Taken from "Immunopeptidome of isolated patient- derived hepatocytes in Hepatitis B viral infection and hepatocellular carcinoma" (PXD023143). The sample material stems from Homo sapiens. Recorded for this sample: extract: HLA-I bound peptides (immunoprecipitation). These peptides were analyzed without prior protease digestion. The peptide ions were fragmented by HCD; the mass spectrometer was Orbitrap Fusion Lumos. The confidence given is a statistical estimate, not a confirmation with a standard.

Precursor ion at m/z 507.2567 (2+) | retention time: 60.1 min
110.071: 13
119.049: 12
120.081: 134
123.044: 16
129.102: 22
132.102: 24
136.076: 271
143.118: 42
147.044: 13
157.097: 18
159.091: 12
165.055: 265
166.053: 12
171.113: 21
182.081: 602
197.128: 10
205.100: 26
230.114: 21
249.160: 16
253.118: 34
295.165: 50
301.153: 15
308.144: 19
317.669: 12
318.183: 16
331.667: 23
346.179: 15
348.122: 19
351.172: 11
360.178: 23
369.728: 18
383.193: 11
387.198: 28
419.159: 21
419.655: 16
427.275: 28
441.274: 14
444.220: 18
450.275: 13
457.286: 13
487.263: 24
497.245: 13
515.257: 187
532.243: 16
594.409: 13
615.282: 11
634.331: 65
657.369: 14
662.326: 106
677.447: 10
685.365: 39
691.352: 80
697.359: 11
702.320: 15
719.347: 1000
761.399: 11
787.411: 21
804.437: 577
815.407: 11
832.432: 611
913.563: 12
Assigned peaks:
ion	m/z
y1	182.081
y2	295.165
b3	387.198
b4	444.220
b5	515.257
b6	662.326
b6^2	331.667
b7	719.347
b7^2	360.178
b8	832.432
b5-18	497.245
b7-17	702.320
b7-18^2	351.172
b8-17	815.407
a5	487.263
a6	634.331
a7	691.352
a8	804.437
int(GL-28)	143.118
int(GL)	171.113
int(FGL)	318.183
F immonium	120.081
Y immonium	136.076
First choice: RTEGAFGLY (confident)
PTMs: none; Calculated mass: 1012.4978 Da; Precursor mass error: +1.0 ppm; Share of listed intensity explained: 82%; Cleavages seen: 6 of 8; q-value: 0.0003; Source protein: Mitochondrial adenyl nucleotide antiporter SLC25A25 (SLC25A25, Q6KCM7); Location: 428-436; Order taken from the database: R1-E3